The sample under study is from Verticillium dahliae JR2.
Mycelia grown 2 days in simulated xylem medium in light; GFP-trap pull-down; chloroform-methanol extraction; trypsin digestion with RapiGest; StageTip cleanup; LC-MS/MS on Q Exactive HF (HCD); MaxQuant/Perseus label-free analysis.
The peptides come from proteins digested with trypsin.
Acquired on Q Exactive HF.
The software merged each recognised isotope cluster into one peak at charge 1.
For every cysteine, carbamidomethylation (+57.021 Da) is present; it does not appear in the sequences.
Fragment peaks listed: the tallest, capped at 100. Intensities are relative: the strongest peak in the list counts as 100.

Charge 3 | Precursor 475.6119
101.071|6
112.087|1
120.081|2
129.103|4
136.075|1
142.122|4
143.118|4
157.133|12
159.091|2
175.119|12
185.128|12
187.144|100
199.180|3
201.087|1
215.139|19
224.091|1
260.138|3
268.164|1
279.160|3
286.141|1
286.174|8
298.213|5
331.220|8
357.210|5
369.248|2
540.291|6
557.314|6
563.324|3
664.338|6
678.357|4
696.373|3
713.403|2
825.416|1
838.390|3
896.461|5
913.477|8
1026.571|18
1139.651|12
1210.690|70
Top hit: TIAIIAEGVPERR - 99%
PTMs: none; Molecular formula: C62H109N19O19; Calculated monoisotopic mass: 1423.8147 Da; Mass error: -0.6 ppm; Matched intensity: 88%; Bond coverage: 8 of 12; Protein's organism: Verticillium dahliae; Stretches of unproven order: T1-I2, A6-E7, G8-V9, P10-E11
Ion assignments: 112.087 immonium R-NH3; 157.133 internal IA-CO; 175.119 y1; 185.128 internal IA; 187.144 a2; 201.087 internal AE; 215.139 b2; 268.164 b3-H2O; 279.160 y4²⁺; 286.141 internal EGV; 286.174 b3; 298.213 internal IAI; 331.220 y2; 357.210 y6²⁺; 369.248 internal AIIA; 540.291 y4-NH3; 557.314 y4; 696.373 y6-NH3; 713.403 y6; 825.416 y7-NH3; 896.461 y8-NH3; 913.477 y8; 1026.571 y9; 1139.651 y10; 1210.690 y11